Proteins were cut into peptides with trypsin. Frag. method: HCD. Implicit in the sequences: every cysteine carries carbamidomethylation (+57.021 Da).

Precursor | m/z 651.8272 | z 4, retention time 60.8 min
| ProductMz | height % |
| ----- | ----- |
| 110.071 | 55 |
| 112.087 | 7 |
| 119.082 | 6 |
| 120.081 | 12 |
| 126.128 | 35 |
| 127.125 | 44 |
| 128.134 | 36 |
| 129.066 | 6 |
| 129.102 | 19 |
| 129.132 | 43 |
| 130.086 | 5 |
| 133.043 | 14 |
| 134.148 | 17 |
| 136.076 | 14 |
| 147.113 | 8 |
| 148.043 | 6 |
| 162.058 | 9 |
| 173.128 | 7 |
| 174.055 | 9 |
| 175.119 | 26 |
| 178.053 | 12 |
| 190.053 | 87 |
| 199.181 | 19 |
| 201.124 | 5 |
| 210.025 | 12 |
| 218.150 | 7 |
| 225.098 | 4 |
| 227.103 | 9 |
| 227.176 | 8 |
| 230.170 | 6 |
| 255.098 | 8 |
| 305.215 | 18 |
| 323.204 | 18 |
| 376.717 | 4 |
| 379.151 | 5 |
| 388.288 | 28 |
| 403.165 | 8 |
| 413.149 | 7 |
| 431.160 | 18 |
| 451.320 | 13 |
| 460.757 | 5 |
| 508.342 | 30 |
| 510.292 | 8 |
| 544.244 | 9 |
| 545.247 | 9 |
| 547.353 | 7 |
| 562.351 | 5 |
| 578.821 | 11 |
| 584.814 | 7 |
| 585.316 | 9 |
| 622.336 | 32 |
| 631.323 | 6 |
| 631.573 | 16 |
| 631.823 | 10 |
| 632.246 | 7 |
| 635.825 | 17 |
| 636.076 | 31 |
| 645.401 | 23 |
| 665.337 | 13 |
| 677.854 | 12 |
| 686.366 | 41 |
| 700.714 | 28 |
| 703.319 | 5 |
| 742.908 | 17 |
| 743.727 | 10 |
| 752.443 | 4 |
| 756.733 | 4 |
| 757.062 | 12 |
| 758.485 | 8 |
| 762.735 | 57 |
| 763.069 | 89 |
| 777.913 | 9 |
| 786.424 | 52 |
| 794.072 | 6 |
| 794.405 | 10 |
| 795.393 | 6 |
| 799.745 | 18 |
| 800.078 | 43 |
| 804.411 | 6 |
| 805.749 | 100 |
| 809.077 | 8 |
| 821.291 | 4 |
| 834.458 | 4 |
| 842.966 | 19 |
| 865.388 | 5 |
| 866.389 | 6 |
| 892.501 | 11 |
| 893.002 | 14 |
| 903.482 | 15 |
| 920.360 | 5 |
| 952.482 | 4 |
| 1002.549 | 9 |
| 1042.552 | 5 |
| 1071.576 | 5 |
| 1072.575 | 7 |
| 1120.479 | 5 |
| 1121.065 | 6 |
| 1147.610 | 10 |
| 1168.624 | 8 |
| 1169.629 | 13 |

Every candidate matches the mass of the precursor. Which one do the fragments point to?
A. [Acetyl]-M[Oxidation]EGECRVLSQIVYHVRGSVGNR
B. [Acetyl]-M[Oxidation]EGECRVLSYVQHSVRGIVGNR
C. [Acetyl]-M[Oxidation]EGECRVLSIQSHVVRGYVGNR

Chosen: C ([Acetyl]-M[Oxidation]EGECRVLSIQSHVVRGYVGNR).

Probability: 0.99
Labelled peaks:
- 110.071: H immonium
- 112.087: R-NH3 immonium
- 133.043: C(cam) immonium
- 136.076: Y immonium
- 162.058: a1
- 173.128: internal-LS-CO
- 175.119: y1
- 190.053: b1
- 201.124: internal-LS
- 225.098: internal-SH
- 255.098: b2-CH4SO
- 460.757: y8 2+
- 510.292: y9 2+
- 545.247: internal-ECRV
- 578.821: y10 2+
- 622.336: y11 2+
- 635.825: prec-CH4SO 4+
- 636.076: prec-CH4SO 4+ isotope
- 665.337: y6
- 677.854: y12-NH3 2+
- 686.366: y12 2+
- 700.714: y18 3+
- 742.908: y13 2+
- 743.727: y19 3+
- 762.735: y20 3+
- 763.069: y20 3+ isotope
- 777.913: y14-NH3 2+
- 786.424: y14 2+
- 804.411: y7-NH3
- 805.749: y21 3+
- 821.291: b6
- 834.458: y15-NH3 2+
- 842.966: y15 2+
- 892.501: y16 2+
- 893.002: y16 2+ isotope
- 903.482: y8-NH3
- 920.360: b7
- 1002.549: y9-NH3
- 1120.479: b9